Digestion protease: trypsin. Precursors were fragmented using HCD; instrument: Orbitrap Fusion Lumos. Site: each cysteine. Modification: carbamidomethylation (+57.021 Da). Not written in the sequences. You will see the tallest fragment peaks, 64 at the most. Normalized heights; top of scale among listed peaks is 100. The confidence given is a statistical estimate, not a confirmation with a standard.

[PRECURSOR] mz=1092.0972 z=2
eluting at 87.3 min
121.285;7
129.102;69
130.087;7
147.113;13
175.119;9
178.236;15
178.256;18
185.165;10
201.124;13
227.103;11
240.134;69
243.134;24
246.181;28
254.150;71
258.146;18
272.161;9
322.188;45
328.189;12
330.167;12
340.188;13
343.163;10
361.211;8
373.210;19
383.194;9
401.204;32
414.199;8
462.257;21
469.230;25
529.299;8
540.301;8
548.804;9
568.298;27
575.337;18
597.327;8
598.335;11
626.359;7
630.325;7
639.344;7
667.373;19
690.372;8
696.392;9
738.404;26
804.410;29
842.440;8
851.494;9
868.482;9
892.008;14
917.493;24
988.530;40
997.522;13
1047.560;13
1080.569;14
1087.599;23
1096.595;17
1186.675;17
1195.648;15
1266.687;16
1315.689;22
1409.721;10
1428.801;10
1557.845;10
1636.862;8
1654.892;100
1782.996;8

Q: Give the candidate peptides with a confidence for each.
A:
1. ASLEKPELEVVAINDITDVK - confident, 99%

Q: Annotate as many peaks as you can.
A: 1654.89: y(15); 254.15: b(3)-18; 129.10: y(1)-18; 240.13: int. EK-18; 988.53: y(9); 401.20: b(4); 804.41: y(7); 246.18: y(2); 568.30: int. PELEV; 738.40: b(14)-18(2+); 469.23: int. PELE; 243.13: int. LE; 917.49: y(8); 1087.60: y(10); 1315.69: y(12); 462.26: y(4); 373.21: a(4); 258.15: int. EK; 575.34: y(5); 1096.60: b(10); 1186.68: y(11); 1266.69: b(12); 1195.65: b(11); 892.01: y(16)(2+); 1047.56: y(19)-18(2+); 997.52: b(9); 147.11: y(1); 201.12: int. SL; 340.19: int. PEL; 330.17: int. SLE; 328.19: int. EVV; 227.10: int. PE; 598.34: b(11)(2+); 1557.85: y(14); 343.16: int. IND; 1428.80: y(13); 383.19: b(4)-18; 868.48: b(8); 272.16: b(3); 548.80: b(10)(2+); 414.20: int. AIND; 690.37: y(6); 529.30: b(5); 1636.86: y(15)-18; 1783.00: y(16); 361.21: y(3); 626.36: b(6); 130.09: y(1)-17

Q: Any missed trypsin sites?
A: Missed cleavages: none.

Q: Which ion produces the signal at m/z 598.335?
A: The peak at m/z 598.335 is assigned to b(11)(2+), which represents the first 11 residues (ASLEKPELEVV), charge 2+.

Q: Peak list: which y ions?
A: y1, y2, y3, y4, y5, y6, y7, y8, y9, y10, y11, y12, y13, y14, y15 and y16.